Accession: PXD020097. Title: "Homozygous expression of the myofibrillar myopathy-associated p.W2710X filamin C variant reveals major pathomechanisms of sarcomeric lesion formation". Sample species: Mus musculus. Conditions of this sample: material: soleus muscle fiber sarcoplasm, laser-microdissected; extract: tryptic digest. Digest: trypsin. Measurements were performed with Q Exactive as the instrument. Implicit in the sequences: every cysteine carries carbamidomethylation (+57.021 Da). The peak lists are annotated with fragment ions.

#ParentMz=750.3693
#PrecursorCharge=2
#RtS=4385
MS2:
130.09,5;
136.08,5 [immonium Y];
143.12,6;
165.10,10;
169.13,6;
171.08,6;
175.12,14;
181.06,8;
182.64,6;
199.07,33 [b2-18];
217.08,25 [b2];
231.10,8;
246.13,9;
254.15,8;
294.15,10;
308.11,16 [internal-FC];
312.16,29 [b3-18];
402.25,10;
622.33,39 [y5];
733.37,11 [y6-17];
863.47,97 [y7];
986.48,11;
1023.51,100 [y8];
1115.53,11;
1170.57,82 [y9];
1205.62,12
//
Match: ESIFCIQYNVRA [90%]
Theoretical neutral mass: 1498.7238 Da
Bonds covered: 5 of 11
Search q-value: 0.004
Termini: one end was not made by the enzyme
Order not fixed by the main ion series: E1-S2, I6-Q7, Y8-A12